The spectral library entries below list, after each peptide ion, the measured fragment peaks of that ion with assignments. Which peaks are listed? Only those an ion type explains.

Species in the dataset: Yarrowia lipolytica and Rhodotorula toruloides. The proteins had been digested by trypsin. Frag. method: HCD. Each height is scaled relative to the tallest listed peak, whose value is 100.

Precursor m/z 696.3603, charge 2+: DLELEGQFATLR
175.1187 8 "y1", 197.1283 3 "TL-H2O internal", 201.1232 60 "a2", 215.1386 7 "TL internal", 225.1231 4 "LE-H2O internal", 229.1181 40 "b2"
243.1342 11 "LE internal", 288.2032 6 "y2", 330.1666 2 "a3", 340.1507 3 "b3-H2O", 358.1610 58 "b3", 389.2504 14 "y3"
460.2880 16 "y4", 471.2451 14 "b4", 517.7853 2 "y9++", 582.3023 3 "y10++", 600.2852 5 "b5", 607.3566 24 "y5"
735.4155 12 "y6", 775.4097 4 "y7-NH3", 792.4360 100 "y7", 903.4664 6 "y8-H2O", 904.4543 3 "y8-NH3", 921.4776 94 "y8"
1034.5614 60 "y9", 1145.5925 5 "y10-H2O", 1163.6011 25 "y10"
Match confidence: 99%

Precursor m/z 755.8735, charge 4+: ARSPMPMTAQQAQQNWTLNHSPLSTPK
147.1107 11 "y1", 244.1641 22 "y2", 427.7031 15 "b8-H2O++", 436.7068 22 "b8++", 463.2189 13 "b9-H2O++", 543.2713 47 "b5"
600.2781 12 "b11++", 635.8030 13 "b12++", 729.4238 14 "y7", 747.8900 16 "y13++", 771.3633 30 "b7", 803.4077 15 "y14-NH3++"
811.9193 18 "y14++", 867.4489 18 "y15-NH3++", 872.4118 27 "b8", 875.9482 33 "y15++", 911.4664 100 "y16++", 943.4461 31 "b9"
966.9860 36 "y17-NH3++", 975.4942 50 "y17++", 1031.0143 26 "y18-NH3++", 1039.5177 17 "y18++", 1071.5017 15 "b10", 1117.0491 11 "y20-NH3++"
1125.5616 20 "y20++", 1194.6320 14 "y11"
Match confidence: 99%